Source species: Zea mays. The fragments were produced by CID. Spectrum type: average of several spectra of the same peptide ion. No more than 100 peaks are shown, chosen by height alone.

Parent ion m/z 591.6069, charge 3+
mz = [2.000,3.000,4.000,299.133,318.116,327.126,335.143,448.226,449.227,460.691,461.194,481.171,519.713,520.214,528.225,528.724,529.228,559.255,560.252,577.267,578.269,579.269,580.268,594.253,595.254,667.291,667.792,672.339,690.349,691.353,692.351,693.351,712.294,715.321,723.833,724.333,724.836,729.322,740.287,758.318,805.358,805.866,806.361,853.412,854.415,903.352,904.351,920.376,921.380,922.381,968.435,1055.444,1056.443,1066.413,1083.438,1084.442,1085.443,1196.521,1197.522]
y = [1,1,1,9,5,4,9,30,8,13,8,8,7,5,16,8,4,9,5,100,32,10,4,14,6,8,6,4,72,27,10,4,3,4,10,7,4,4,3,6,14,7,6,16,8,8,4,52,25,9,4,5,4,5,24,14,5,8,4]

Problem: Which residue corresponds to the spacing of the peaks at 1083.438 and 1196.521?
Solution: It works out to 113.083, which fits leucine or isoleucine (L/I) (residue mass 113.084).

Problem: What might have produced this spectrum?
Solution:
  YYLHNNDYLEIC(+57.02)R (confident)

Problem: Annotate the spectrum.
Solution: 299.133 a2, 318.116 y2-NH3, 327.126 b2, 335.143 y2, 448.226 y3, 449.227 y3 isotope, 460.691 b7²⁺, 461.194 b7²⁺ isotope, 481.171 internal-HNND, 559.255 b4-H2O, 560.252 b4-H2O isotope, 577.267 b4, 578.269 b4 isotope, 579.269 b4 2nd isotope, 580.268 b4 3rd isotope, 667.291 y10²⁺, 667.792 y10²⁺ isotope, 672.339 y5-H2O, 690.349 y5, 691.353 y5 isotope, 692.351 y5 2nd isotope, 693.351 y5 3rd isotope, 715.321 y11-NH3²⁺, 723.833 y11²⁺, 724.333 y11²⁺ isotope, 724.836 y11²⁺ 2nd isotope, 805.358 b6, 806.361 b6 isotope, 853.412 y6, 854.415 y6 isotope, 903.352 b7-NH3, 904.351 b7-NH3 isotope, 920.376 b7, 921.380 b7 isotope, 922.381 b7 2nd isotope, 968.435 y7, 1055.444 a8, 1056.443 a8 isotope, 1066.413 b8-NH3, 1083.438 b8, 1084.442 b8 isotope, 1085.443 b8 2nd isotope, 1196.521 b9, 1197.522 b9 isotope

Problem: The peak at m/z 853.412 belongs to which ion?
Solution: m/z 853.412 is due to y6, that is, the last 6 residues (YLEICR), charge 1+.